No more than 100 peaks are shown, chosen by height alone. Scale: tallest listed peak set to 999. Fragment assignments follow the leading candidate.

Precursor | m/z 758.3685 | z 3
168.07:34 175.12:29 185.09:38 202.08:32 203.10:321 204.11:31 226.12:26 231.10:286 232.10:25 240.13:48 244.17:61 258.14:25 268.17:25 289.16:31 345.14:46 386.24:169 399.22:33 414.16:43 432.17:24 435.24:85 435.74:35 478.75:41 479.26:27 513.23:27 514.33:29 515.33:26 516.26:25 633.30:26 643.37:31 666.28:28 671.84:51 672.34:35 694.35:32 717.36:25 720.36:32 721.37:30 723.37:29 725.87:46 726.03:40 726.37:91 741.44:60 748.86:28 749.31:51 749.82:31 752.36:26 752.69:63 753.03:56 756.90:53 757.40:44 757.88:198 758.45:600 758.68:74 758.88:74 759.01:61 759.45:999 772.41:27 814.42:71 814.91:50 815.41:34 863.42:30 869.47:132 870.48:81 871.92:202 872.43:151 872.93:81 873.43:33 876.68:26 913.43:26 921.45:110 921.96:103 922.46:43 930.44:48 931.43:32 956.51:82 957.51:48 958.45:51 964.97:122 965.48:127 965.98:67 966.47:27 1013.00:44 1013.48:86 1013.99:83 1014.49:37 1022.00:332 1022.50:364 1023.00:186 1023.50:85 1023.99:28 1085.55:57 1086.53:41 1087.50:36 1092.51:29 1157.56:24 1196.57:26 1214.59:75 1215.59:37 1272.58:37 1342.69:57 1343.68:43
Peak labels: 386.24 y4, 514.33 y5 +K, 643.37 y6 +E, 772.41 y7 +E, 869.47 y8 +P, 435.24 y8²⁺, 956.51 y9 +S, 478.75 y9²⁺, 1085.55 y10 +E, 1214.59 y11 +E, 1342.69 y12 +K, 671.84 y12²⁺, 721.37 y13²⁺ +V, 814.42 y15²⁺ +DA, 871.92 y16²⁺ +D, 921.45 y17²⁺ +V, 964.97 y18²⁺ +S, 1022.00 y19²⁺ +N, 1086.53 y20²⁺ +E, 231.10 b2 +TE, 345.14 b3 +N, 432.17 b4 +S, 1196.57 y11-H2O, 863.42 y16-NH3²⁺, 1013.00 y19-H2O²⁺, 1013.48 y19-NH3²⁺, 414.16 b4-H2O, 513.23 b5-H2O, 203.10 a2, 752.36 precursor-H2O³⁺, 752.69 precursor-NH3³⁺, 185.09 int(SP), 202.08 int(NS), 240.13 int(PAA), 258.14 int(KE), 204.11 a2+i, 232.10 b2+i, 435.74 y8²⁺+i, 479.26 y9²⁺+i, 672.34 y12²⁺+i, 753.03 precursor-NH3³⁺+i, 814.91 y15²⁺+i, 815.41 y15²⁺+2i, 870.48 y8+i, 872.43 y16²⁺+i, 872.93 y16²⁺+2i, 873.43 y16²⁺+3i, 921.96 y17²⁺+i, 922.46 y17²⁺+2i, 957.51 y9+i, 965.48 y18²⁺+i, 965.98 y18²⁺+2i, 966.47 y18²⁺+3i, 1013.99 y19-NH3²⁺+i, 1014.49 y19-NH3²⁺+2i, 1022.50 y19²⁺+i, 1023.00 y19²⁺+2i, 1023.50 y19²⁺+3i, 1215.59 y11+i, 1343.68 y12+i
Peptide: TENSVDDAVKEESPEEKPAAK 0.90
Modified residues: none; Calculated mass: 2272.0707 Da; Precursor error: +5.7 ppm; Explained intensity: 60%; Cleavages seen: 16 of 20; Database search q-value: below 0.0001; Source protein: Uncharacterized protein (100116625, A0A7M7G319); Position in protein: 10-30; Order not fixed by the main ion series: D7-A8, P18-K21

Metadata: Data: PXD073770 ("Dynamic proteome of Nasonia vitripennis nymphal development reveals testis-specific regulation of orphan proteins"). Sample from Nasonia vitripennis. The protease here was trypsin. Spectra were acquired on Q Exactive HF.